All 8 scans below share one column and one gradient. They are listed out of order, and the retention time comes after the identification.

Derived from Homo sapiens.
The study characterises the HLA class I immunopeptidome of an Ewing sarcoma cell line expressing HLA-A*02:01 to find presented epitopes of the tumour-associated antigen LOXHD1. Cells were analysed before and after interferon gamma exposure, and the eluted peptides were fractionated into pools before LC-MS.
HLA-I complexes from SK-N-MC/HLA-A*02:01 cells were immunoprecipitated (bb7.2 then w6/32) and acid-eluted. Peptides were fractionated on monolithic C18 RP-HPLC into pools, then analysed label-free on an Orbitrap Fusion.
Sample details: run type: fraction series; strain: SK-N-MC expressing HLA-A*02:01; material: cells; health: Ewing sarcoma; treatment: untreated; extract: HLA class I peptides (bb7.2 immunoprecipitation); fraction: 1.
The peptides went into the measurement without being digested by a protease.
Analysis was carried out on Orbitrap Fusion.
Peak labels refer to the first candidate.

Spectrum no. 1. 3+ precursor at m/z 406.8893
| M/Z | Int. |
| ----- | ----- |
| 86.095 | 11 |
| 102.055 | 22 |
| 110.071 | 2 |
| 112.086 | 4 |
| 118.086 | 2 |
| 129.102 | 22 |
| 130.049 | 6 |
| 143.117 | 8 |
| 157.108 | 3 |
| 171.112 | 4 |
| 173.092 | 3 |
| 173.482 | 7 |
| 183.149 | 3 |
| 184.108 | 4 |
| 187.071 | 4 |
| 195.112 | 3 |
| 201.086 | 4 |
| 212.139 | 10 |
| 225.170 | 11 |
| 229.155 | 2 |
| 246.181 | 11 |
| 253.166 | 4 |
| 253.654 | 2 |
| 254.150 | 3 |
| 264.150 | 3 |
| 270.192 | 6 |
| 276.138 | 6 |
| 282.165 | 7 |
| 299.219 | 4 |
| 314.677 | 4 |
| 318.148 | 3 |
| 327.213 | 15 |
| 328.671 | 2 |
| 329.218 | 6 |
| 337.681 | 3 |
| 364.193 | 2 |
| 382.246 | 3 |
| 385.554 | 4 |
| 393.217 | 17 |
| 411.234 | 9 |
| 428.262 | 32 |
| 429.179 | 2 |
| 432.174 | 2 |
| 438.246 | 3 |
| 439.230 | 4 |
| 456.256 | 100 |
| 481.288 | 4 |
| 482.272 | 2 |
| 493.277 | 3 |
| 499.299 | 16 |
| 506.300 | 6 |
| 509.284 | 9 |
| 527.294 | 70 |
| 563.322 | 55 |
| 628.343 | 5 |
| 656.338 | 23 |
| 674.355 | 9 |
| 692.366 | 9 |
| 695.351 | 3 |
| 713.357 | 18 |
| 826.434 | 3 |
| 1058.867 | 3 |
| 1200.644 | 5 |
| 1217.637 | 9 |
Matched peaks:
ion	m/z
immonium L/I	86.095
immonium E	102.055
immonium R-NH3	112.086
y1	118.086
int. LG-CO	143.117
int. LG	171.112
int. EA-CO	173.092
int. GE	187.071
int. EA	201.086
y2-NH3	229.155
y2	246.181
b2-NH3	253.166
y4^2+	253.654
b5^2+	264.150
b2	270.192
int. M[Oxidation]K	276.138
y5^2+	282.165
a3	299.219
int. GLM[Oxidation]	318.148
b3	327.213
b6^2+	328.671
y3-CH4SO	329.218
y6-H2O^2+	337.681
prec-CH4SO^3+	385.554
y3	393.217
a4	428.262
b4-H2O	438.246
b4-NH3	439.230
b4	456.256
a5	499.299
y4	506.300
b5-H2O	509.284
b5	527.294
y5	563.322
a6	628.343
b6	656.338
y6-H2O	674.355
y6	692.366
b7-H2O	695.351
b7	713.357
b8	826.434
Interpretation: RLGEAEGLM[Oxidation]KV
Match confidence: confident
Lower-ranked matches: none found
Recorded at 38.6 min

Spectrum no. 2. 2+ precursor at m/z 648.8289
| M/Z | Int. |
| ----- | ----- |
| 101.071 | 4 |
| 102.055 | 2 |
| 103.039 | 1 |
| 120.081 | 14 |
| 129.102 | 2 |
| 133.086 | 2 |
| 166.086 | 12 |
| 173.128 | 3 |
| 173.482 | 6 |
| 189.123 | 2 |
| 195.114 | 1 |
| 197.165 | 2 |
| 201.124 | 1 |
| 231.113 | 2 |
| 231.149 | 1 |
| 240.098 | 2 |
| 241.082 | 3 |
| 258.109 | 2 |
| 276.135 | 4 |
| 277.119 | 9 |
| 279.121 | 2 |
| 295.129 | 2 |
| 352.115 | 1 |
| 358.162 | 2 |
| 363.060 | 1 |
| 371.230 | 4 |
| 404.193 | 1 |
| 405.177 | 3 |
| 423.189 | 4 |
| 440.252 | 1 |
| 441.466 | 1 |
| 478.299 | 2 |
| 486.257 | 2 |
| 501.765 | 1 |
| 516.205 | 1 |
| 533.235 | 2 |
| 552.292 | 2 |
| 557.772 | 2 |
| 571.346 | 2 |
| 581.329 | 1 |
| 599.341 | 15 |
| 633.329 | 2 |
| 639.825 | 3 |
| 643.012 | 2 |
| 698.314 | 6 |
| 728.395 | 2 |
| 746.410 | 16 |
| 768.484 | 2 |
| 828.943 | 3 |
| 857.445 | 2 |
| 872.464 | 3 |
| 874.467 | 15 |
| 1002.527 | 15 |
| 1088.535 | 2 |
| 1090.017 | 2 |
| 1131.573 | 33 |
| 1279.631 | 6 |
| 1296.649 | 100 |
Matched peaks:
ion	m/z
immonium Q	101.071
immonium E	102.055
immonium F	120.081
y1	166.086
int. QE-H2O	240.098
int. QE	258.109
int. FQ	276.135
y2-H2O	277.119
y2	295.129
int. LED	358.162
b3	371.230
int. FQQ	404.193
y3-H2O	405.177
y3	423.189
b4	486.257
b8^2+	501.765
y4-H2O	533.235
b9-NH3^2+	557.772
a5	571.346
b5-H2O	581.329
b5	599.341
prec-H2O^2+	639.825
y5	698.314
b6-H2O	728.395
b6	746.410
b7-NH3	857.445
b7	874.467
b8	1002.527
b9	1131.573
prec	1296.649
Interpretation: KLEDIFQQEF
Match confidence: confident
Lower-ranked matches: none found
Recorded at 85.3 min

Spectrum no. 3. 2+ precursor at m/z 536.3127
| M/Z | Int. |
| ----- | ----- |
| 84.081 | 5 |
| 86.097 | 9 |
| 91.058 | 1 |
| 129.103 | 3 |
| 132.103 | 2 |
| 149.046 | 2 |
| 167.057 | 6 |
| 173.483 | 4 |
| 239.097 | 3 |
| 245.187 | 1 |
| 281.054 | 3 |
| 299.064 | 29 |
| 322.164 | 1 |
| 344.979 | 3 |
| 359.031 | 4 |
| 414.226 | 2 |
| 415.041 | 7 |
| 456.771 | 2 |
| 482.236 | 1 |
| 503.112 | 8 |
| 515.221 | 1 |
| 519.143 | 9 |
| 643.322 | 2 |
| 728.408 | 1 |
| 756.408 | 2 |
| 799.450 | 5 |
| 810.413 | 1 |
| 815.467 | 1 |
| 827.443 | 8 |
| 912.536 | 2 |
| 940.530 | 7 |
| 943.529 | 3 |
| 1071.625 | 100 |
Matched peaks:
ion	m/z
immonium K-NH3	84.081
immonium L/I	86.097
y1	132.103
y2	245.187
b5^2+	322.164
b7^2+	414.226
b5	643.322
a6	728.408
b6	756.408
a7	799.450
b7-NH3	810.413
y7	815.467
b7	827.443
a8	912.536
b8	940.530
y8	943.529
prec	1071.625
Interpretation: KQDRDIALL
Match confidence: confident
Lower-ranked matches: none found
Recorded at 47.0 min

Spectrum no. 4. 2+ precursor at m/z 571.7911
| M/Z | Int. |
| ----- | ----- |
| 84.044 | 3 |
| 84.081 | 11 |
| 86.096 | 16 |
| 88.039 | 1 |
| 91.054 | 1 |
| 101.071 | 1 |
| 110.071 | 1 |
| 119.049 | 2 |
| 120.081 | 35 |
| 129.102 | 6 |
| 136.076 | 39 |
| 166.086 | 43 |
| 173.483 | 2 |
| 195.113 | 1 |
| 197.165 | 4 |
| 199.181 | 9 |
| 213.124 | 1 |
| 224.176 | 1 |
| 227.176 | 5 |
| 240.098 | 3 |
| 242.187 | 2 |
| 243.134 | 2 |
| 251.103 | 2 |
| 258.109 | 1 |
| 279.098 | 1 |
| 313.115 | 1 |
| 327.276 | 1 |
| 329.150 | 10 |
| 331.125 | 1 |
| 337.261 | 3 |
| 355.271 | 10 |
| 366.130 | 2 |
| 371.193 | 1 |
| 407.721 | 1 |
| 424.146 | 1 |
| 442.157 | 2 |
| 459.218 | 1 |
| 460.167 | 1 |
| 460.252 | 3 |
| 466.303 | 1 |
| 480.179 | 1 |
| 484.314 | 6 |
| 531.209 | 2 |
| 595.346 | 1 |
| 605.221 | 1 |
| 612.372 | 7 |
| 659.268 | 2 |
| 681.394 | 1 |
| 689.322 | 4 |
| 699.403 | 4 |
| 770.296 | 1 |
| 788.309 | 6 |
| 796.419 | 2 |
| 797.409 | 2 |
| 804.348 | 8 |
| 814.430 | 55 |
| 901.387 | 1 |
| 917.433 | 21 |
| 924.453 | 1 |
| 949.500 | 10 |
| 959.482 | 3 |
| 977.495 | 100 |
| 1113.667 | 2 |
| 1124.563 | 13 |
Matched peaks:
ion	m/z
immonium E-H2O	84.044
immonium K-NH3	84.081
immonium L/I	86.096
immonium D	88.039
immonium Q	101.071
immonium F	120.081
immonium Y	136.076
y1	166.086
int. LI-CO	199.181
b2-H2O	224.176
int. LI	227.176
int. EQ-H2O	240.098
b2	242.187
int. IE	243.134
int. DY-CO	251.103
int. EQ	258.109
int. DY	279.098
int. QSD-H2O	313.115
a3	327.276
y2	329.150
int. QSD	331.125
b3-H2O	337.261
b3	355.271
int. SDY	366.130
int. IEQ	371.193
b7^2+	407.721
int. EQSD	460.167
b4-H2O	466.303
b4	484.314
y4	531.209
b5-NH3	595.346
b5	612.372
y5	659.268
b6-H2O	681.394
b6	699.403
y6-H2O	770.296
y6	788.309
b7-H2O	796.419
b7-NH3	797.409
b7	814.430
y7	901.387
a8	949.500
b8-H2O	959.482
b8	977.495
Interpretation: KLIEQSDYF
Match confidence: confident
Lower-ranked matches: none found
Recorded at 62.2 min

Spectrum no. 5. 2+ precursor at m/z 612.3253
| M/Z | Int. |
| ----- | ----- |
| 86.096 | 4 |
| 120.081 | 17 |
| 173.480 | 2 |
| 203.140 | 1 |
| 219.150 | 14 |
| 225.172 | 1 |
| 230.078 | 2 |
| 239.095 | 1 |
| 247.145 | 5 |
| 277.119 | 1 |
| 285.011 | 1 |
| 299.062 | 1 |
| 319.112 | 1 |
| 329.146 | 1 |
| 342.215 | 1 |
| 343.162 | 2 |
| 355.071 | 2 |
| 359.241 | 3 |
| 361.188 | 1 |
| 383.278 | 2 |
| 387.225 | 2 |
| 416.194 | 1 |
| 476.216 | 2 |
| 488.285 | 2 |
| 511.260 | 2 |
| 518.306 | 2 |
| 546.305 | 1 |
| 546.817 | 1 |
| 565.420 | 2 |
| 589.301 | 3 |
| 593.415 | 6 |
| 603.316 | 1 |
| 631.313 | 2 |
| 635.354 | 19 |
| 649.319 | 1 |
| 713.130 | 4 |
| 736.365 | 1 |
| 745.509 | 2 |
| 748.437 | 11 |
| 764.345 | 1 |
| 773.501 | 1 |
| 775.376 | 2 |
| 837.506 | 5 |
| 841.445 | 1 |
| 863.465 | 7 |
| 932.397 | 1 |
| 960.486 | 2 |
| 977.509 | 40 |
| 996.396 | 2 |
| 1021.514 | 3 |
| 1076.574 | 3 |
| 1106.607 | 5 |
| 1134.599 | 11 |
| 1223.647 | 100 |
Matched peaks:
ion	m/z
immonium L/I	86.096
immonium F	120.081
y2	203.140
a2	219.150
int. ND	230.078
b2	247.145
int. FE	277.119
int. VND	329.146
y3-NH3	342.215
int. NDI	343.162
y3	359.241
b3	361.188
b4	476.216
y4	488.285
b8^2+	511.260
int. IFER	546.305
b5	589.301
prec-H2O^2+	603.316
y5	635.354
b6	736.365
y6	748.437
y7	863.465
y8-NH3	960.486
y8	977.509
b8	1021.514
y9	1076.574
a9	1106.607
b9	1134.599
prec	1223.647
Interpretation: FVNDIFERIA
Match confidence: confident
Lower-ranked matches: none found
Likely interfering peptide: RLLPLPM[Oxidation]PTGL/2 at m/z 612.36, with b3 383.278, y4 387.225, b5 593.415, y6 631.313, b7 837.506
Recorded at 84.1 min

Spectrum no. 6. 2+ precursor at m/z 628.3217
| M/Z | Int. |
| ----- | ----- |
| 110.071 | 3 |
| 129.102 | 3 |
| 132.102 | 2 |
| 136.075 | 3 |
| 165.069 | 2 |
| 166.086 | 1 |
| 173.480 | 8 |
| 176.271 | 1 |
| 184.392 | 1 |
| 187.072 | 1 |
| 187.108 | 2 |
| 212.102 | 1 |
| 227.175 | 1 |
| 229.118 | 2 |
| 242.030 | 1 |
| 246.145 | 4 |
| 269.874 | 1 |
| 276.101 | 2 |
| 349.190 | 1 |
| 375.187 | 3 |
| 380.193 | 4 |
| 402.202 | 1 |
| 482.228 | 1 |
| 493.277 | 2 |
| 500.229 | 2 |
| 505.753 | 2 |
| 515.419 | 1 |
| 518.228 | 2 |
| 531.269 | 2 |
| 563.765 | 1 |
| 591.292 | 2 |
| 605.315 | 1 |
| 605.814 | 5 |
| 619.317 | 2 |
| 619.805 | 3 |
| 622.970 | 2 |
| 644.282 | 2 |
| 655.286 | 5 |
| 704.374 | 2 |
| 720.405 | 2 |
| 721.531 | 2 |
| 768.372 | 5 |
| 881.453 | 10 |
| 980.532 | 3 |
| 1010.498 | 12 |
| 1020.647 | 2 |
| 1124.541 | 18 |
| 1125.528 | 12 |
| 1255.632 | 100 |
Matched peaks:
ion	m/z
immonium H	110.071
y1	132.102
b2-CH4SO	212.102
y2-NH3	229.118
y2	246.145
b2	276.101
y3	375.187
int. IEH	380.193
int. IEHI	493.277
b8^2+	505.753
b4	518.228
b5-CH4SO	591.292
prec-H2O^2+	619.317
prec-NH3^2+	619.805
b5	655.286
b6-CH4SO	704.374
y6-H2O	720.405
b6	768.372
b7	881.453
y8	980.532
b8	1010.498
b9	1124.541
prec	1255.632
Interpretation: M[Oxidation]QIEHIIENI
Match confidence: confident
Lower-ranked matches: none found
Recorded at 68.6 min

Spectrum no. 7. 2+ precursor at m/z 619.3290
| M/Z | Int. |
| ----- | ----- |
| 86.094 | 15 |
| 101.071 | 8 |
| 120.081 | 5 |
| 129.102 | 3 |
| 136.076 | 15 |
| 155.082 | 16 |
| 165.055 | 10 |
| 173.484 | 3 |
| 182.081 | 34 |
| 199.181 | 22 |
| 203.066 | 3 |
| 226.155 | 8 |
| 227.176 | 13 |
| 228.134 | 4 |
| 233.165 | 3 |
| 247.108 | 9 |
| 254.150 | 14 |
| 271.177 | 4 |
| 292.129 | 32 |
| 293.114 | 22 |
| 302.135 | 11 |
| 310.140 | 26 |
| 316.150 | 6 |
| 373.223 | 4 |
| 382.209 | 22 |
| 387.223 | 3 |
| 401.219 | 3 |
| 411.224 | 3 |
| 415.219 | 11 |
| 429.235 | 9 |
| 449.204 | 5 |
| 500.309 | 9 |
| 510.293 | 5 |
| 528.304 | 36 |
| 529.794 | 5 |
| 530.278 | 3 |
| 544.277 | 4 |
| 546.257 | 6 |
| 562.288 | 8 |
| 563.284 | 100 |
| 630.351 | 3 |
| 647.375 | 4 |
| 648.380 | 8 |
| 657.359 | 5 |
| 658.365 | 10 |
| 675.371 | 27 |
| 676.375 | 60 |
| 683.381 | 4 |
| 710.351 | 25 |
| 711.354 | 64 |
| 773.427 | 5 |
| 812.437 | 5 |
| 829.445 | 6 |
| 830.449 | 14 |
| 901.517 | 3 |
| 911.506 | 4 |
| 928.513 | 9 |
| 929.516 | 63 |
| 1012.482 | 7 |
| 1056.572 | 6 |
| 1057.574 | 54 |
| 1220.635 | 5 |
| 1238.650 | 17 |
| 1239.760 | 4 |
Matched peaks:
ion	m/z
immonium L/I	86.094
immonium Q	101.071
immonium F	120.081
immonium Y	136.076
int. PG	155.082
y1	182.081
a2	199.181
int. SD	203.066
b2	227.176
int. VQ	228.134
int. PGV	254.150
y2-H2O	292.129
y2-NH3	293.114
int. SDV	302.135
y2	310.140
int. LSD	316.150
int. PGVQ	382.209
int. VFPG	401.219
b4-H2O	411.224
int. LSDV	415.219
b4	429.235
y4-NH3	449.204
a5	500.309
b5-H2O	510.293
b5	528.304
y5-NH3	546.257
y5	563.284
a6	647.375
b6-H2O	657.359
b6	675.371
y6	710.351
b8	829.445
b9	928.513
b10	1056.572
Interpretation: LLSDVFPGVQY
Match confidence: confident
Lower-ranked matches: none found
Recorded at 99.8 min

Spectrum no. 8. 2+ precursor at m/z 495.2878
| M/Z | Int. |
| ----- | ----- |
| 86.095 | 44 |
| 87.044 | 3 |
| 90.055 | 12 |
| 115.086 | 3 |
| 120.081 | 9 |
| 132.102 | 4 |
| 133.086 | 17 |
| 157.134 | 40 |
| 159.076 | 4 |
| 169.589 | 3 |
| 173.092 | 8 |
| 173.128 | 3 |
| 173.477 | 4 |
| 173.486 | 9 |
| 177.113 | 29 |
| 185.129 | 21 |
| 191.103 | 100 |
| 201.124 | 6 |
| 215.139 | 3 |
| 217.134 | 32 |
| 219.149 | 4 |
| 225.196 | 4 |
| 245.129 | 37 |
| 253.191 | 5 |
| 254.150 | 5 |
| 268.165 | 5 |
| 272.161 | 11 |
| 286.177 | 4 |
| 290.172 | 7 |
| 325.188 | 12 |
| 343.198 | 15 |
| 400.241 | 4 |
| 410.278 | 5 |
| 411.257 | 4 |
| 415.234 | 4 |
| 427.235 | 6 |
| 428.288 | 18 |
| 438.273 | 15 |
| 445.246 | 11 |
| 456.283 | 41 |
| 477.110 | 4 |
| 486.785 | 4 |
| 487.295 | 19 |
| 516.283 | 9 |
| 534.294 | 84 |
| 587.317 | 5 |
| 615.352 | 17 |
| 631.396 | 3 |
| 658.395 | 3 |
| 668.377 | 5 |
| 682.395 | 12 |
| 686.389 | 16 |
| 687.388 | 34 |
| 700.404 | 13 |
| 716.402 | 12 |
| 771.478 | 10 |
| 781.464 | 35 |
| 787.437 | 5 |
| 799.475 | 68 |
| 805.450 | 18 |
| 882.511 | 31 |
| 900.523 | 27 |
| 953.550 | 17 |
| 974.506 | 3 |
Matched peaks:
ion	m/z
immonium L/I	86.095
y1	90.055
immonium F	120.081
a2	157.134
int. TG	159.076
y2-H2O	173.092
int. VT-CO	173.128
b2	185.129
y2	191.103
int. VT	201.124
int. LT	215.139
int. PF-CO	217.134
int. PF	245.129
b3-H2O	268.165
y3-H2O	272.161
b3	286.177
y3	290.172
b4-H2O	325.188
b4	343.198
int. GLPF	415.234
a5	428.288
b5-H2O	438.273
int. PFVT	445.246
b5	456.283
y5-H2O	516.283
y5	534.294
b7-H2O	682.395
y7-H2O	686.389
b7	700.404
a8	771.478
b8-H2O	781.464
y8-H2O	787.437
b8	799.475
y8	805.450
b9-H2O	882.511
b9	900.523
Interpretation: ALTGLPFVTA
Match confidence: confident
Lower-ranked matches: none found
Recorded at 98.1 min